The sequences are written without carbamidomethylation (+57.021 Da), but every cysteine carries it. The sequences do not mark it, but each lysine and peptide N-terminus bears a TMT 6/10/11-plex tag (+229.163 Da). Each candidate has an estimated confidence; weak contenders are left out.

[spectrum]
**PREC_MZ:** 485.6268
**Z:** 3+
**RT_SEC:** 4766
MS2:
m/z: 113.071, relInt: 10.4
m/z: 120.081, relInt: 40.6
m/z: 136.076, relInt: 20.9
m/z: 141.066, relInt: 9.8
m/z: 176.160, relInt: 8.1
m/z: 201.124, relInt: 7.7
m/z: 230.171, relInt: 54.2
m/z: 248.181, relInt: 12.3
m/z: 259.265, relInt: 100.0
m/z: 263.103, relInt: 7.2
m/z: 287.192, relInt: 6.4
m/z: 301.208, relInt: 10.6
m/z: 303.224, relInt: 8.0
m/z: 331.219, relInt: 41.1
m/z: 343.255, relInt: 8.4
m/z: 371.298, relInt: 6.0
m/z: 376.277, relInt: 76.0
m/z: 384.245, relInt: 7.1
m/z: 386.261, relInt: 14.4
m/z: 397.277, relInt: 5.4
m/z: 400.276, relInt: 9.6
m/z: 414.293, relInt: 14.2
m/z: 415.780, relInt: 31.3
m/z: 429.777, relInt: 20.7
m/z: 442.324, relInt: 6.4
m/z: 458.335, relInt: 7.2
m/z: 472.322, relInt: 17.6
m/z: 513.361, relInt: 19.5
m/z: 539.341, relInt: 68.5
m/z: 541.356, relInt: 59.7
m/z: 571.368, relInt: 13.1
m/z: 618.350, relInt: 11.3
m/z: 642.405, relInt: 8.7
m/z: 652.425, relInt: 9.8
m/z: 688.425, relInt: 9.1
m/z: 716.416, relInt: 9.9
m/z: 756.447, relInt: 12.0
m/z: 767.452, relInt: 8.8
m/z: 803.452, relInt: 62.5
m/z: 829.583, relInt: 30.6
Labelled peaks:
y1	376.277
y2	539.341
y3	652.425
y4	767.452
b1	331.219
b3	541.356
b4	688.425
b5	803.452
a1	303.224
a2	400.276
a3	513.361
internal FD	263.103
imm(F)	120.081
imm(Y)	136.076
whole tag	230.171
Peptide: TPLFDLYK - 99%
Mods: only the fixed ones
Chemical formula: C65[13C]8H113N11[15N]2O17
Calculated mass: 1453.8586 Da
Mass error: -0.1 ppm
Backbone bonds with an ion: 6 of 7
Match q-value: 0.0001
Protein: Aminomethyltransferase (gcvT, P54378)
Taxon: Bacillus subtilis
Neutral mass: 1453.859 Da
Residues the ladder does not order: P2-L3

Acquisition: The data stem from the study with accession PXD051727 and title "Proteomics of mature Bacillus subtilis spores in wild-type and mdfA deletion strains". Organism(s): Bacillus subtilis PY79. The sample: strain: PY79; material: mature spores; extract: high pH reversed-phase peptide fraction; fraction: 6. The sample was digested using trypsin. Instrument | Orbitrap Fusion.